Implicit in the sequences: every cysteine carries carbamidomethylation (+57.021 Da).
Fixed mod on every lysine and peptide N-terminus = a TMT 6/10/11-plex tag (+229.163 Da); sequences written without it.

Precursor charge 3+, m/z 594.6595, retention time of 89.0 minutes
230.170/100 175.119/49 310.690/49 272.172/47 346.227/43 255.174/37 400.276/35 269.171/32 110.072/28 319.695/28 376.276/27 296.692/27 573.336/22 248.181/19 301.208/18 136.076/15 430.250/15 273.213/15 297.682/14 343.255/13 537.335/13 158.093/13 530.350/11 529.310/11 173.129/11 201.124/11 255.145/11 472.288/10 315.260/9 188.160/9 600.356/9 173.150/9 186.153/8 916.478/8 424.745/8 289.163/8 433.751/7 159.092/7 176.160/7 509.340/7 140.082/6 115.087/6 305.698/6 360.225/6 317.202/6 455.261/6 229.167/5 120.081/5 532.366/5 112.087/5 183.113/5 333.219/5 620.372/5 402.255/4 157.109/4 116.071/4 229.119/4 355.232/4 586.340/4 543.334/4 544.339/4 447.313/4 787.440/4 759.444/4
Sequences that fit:
1. IGHTVEVEDTPSIR - 99%
Calculated mass: 1780.9522 Da
Error: +2.5 ppm
Backbone bonds with an ion: 8 of 13
Measured neutral mass: 1780.957 Da
Order not shown by the fragments: V5-E6, V7-D9, P11-I13
Ion assignments: {"230.170": "whole tag", "175.119": "y1", "310.690": "b4-H2O^2", "400.276": "b2", "269.171": "b3^2", "110.072": "H immonium", "319.695": "b4^2", "573.336": "y5", "343.255": "b1", "537.335": "b3", "158.093": "y1-NH3", "472.288": "y4", "315.260": "a1", "916.478": "y8", "424.745": "b6-H2O^2", "433.751": "b6^2", "509.340": "a3", "360.225": "b5-H2O^2", "455.261": "y4-NH3", "112.087": "R-NH3 immonium", "620.372": "b4-H2O", "157.109": "y1-H2O"}

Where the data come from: Proteins were subjected to digestion with trypsin. For these measurements the instrument was Q Exactive HF and fragmentation was done by HCD.